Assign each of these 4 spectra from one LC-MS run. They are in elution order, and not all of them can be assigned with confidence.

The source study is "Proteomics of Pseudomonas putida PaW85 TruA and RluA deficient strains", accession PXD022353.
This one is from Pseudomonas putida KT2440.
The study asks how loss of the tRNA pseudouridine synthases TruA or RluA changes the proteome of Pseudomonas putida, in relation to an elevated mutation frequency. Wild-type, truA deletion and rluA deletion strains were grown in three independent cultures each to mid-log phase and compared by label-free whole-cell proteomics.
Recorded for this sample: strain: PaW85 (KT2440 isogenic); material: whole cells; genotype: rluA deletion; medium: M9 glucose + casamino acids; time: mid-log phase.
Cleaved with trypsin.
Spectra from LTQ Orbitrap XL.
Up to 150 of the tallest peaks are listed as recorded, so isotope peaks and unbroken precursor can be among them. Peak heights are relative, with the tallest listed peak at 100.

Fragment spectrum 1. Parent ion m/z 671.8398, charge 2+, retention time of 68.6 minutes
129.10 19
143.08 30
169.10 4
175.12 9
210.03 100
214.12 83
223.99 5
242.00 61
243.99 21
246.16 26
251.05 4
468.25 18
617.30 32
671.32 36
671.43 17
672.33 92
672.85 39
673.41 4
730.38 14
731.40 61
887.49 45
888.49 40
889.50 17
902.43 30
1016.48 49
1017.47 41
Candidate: AAALNGDIAQNQ[Deamidated]R
Probability correct: 35%
Also possible: AAALNGDIAQ[Deamidated]NQR, 35%; AAALNGDIAQN[Deamidated]QR, 25%
The site of the modification is ambiguous.
Measured neutral mass: 1341.665 Da
Fragment ions, assuming the first:
- y1, 175.12
- y5, 617.30
- y6, 730.38
- y8, 902.43
- y9, 1016.48
- b2, 143.08
- b3, 214.12

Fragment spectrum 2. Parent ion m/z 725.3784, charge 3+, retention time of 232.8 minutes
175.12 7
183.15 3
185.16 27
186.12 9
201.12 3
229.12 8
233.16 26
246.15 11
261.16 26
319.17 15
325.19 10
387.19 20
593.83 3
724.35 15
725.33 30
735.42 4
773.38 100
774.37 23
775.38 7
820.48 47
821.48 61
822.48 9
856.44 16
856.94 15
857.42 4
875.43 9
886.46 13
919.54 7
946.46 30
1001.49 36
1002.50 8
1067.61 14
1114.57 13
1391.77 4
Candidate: TGAQVFEAAAIIDLPELDGSR as its M+1 isotope
Probability correct: 90%
Calculated monoisotopic mass: 2172.1063 Da; Matched intensity: 42%; Cleavages seen: 8 of 20; Measured neutral mass: 2173.113 Da (M+1 peak); Order not fixed by the main ion series: T1-A9, P15-D18, G19-S20
Fragment ions:
- y1, 175.12
- y3, 319.17
- y7, 773.38
- y7^2, 387.19
- y8, 886.46
- y9, 1001.49
- y10, 1114.57
- b9, 875.43
- b10, 946.46
- b9-H2O, 857.42
- int ID-CO, 201.12
- int ID, 229.12
- y9+i, 1002.50

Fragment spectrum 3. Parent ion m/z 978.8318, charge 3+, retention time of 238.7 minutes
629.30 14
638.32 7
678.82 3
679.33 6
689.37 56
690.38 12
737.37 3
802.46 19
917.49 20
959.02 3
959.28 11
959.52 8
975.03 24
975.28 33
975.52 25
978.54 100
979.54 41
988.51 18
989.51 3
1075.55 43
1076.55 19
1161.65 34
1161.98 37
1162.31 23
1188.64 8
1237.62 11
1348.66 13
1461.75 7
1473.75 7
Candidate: KFNAQANDVAN[Deamidated]TVVLC[Carbamidomethyl]ISADLPFAQAR
Probability correct: 30%
Also possible: KFNAQAN[Deamidated]DVANTVVLC[Carbamidomethyl]ISADLPFAQAR, 30%; KFN[Deamidated]AQANDVANTVVLC[Carbamidomethyl]ISADLPFAQAR, 15%; KFNAQ[Deamidated]ANDVANTVVLC[Carbamidomethyl]ISADLPFAQAR, 10%
The site of the modification is ambiguous.
Measured neutral mass: 2933.474 Da
Fragment ions, assuming the first:
- y6, 689.37
- y7, 802.46
- y8, 917.49
- y9, 988.51
- y10, 1075.55
- y11, 1188.64
- y12, 1348.66
- y13, 1461.75
- y23^2, 1237.62
- b14, 1473.75
- b14^2, 737.37
- b12-H2O^2, 629.30
- b13-H2O^2, 678.82
- b13-NH3^2, 679.33
- y6+i, 690.38
- y10+i, 1076.55

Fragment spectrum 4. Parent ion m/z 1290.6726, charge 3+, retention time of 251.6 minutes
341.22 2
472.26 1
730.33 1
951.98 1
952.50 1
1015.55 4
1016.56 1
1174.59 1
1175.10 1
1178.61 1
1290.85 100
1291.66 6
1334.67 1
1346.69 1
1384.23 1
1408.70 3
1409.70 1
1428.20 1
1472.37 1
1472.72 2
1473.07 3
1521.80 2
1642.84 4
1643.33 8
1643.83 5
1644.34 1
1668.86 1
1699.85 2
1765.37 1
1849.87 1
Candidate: LQVMIFEELVEHKLEQ[Deamidated]PHFITEYPFEVSPLAR
Probability correct: 65%
Also possible: LQVMIFEELVEHKLEQPHFITEYPFEVSPLAR as its M+1 isotope, 15%
A deamidated peptide is hard to tell from a heavier isotope of the unmodified one.
Measured neutral mass: 3868.996 Da
Fragment ions, assuming the first:
- y9, 1015.55
- y10, 1178.61
- y12, 1408.70
- y13, 1521.80
- y14, 1668.86
- y16^2, 951.98
- y22^2, 1334.67
- y28^2, 1699.85
- y29^2, 1765.37
- b3, 341.22
- b4, 472.26
- b22^2, 1346.69
- b23^2, 1428.20
- y9+i, 1016.56
- y12+i, 1409.70